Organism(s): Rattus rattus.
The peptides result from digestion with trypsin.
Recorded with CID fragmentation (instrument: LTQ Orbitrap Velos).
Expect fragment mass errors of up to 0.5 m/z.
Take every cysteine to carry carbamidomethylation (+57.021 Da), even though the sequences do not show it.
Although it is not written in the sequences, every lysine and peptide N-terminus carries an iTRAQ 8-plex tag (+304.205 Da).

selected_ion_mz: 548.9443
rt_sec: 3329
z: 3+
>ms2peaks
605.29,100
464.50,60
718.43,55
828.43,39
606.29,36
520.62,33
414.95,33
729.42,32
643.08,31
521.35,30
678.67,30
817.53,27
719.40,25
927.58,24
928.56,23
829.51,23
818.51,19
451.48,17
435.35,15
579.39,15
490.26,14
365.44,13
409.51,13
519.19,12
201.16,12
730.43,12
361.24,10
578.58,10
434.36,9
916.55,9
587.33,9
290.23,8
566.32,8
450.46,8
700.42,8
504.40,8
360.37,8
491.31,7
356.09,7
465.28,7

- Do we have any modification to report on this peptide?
  No modification to report.

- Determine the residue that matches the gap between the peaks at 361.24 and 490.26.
  The gap comes to 129.02. The residue that fits is glutamate (E), residue mass 129.04.

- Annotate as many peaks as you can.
  - y2, 290.23
- y3, 361.24
- b3++, 365.44
- y7++, 409.51
- b4++, 414.95
- b5++, 464.50
- y4, 490.26
- b6++, 520.62
- b2, 566.32
- b7++, 578.58
- y5-H2O, 587.33
- y5, 605.29
- y5 isotope, 606.29
- b8++, 643.08
- b9++, 678.67
- y6-H2O, 700.42
- y6, 718.43
- y6 isotope, 719.40
- b3, 729.42
- b3 isotope, 730.43
- y7, 817.53
- b4, 828.43
- b4 isotope, 829.51
- y8, 916.55
- b5, 927.58

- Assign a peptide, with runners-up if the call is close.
  CTYVVLDEADR (prob. 0.99)

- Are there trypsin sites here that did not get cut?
  No site was missed.

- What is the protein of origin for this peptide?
  Probable ATP-dependent RNA helicase DDX23 (Ddx23, A6KC96, Rattus norvegicus), residues 542 to 552.

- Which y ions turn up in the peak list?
  y2, y3, y4, y5, y6, y7 and y8.

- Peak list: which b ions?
  b2, b3, b4, b5, b6, b7, b8 and b9.